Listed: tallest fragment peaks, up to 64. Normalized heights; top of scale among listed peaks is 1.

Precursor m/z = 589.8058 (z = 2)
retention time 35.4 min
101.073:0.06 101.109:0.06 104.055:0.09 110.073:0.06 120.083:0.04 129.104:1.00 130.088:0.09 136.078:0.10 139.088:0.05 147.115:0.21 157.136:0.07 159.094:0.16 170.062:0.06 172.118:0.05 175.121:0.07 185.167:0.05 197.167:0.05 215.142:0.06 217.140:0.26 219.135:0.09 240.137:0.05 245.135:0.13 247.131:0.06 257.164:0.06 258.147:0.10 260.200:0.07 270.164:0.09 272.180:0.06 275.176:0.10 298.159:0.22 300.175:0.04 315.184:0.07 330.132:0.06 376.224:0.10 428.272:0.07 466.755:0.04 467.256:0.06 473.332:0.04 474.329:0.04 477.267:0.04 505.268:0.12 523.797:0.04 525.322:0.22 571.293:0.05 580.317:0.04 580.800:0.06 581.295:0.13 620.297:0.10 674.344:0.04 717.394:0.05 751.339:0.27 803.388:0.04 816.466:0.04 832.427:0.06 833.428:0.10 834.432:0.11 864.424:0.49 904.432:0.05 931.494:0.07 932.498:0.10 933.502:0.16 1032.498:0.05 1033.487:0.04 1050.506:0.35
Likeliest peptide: KWIMDETQK (0.99)
Calculated monoisotopic mass: 1177.5801 Da; Mass error: +14.3 ppm; Cleavages seen: 8 of 8; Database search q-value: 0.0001; Protein: Dephospho-CoA kinase (coaE, A0AAW8R8W3); Protein positions: 94-102; Species: Carnobacterium divergens; Order not fixed by the main ion series: none
Fragment matches:
101.073:0.06(Q immonium) 101.109:0.06(a1) 104.055:0.09(M immonium) 110.073:0.06(none) 120.083:0.04(none) 129.104:1.00(y1-H2O) 130.088:0.09(y1-NH3) 136.078:0.10(none) 139.088:0.05(none) 147.115:0.21(y1) 157.136:0.07(none) 159.094:0.16(W immonium) 170.062:0.06(none) 172.118:0.05(none) 175.121:0.07(none) 185.167:0.05(none) 197.167:0.05(none) 215.142:0.06(none) 217.140:0.26(int(IM-CO)) 219.135:0.09(none) 240.137:0.05(none) 245.135:0.13(int(IM)) 247.131:0.06(none) 257.164:0.06(y2-H2O) 258.147:0.10(y2-NH3) 260.200:0.07(none) 270.164:0.09(none) 272.180:0.06(int(WI-CO)) 275.176:0.10(y2) 298.159:0.22(b2-NH3) 300.175:0.04(int(WI)) 315.184:0.07(b2) 330.132:0.06(none) 376.224:0.10(y3) 428.272:0.07(b3) 466.755:0.04(none) 467.256:0.06(none) 473.332:0.04(none) 474.329:0.04(none) 477.267:0.04(none) 505.268:0.12(y4) 523.797:0.04(none) 525.322:0.22(none) 571.293:0.05(none) 580.317:0.04(none) 580.800:0.06(parent-H2O^2) 581.295:0.13(parent-NH3^2) 620.297:0.10(y5) 674.344:0.04(b5) 717.394:0.05(none) 751.339:0.27(y6) 803.388:0.04(b6) 816.466:0.04(none) 832.427:0.06(none) 833.428:0.10(none) 834.432:0.11(none) 864.424:0.49(y7) 904.432:0.05(b7) 931.494:0.07(none) 932.498:0.10(none) 933.502:0.16(none) 1032.498:0.05(b8) 1033.487:0.04(y8-NH3) 1050.506:0.35(y8)

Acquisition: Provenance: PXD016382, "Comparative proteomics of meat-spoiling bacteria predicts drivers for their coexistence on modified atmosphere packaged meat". Experimental condition: material: bacterial cells; medium: meat simulation medium; time: exponential growth phase. The peptides result from digestion with trypsin. Acquisition details: instrument Q Exactive HF-X, fragmentation HCD.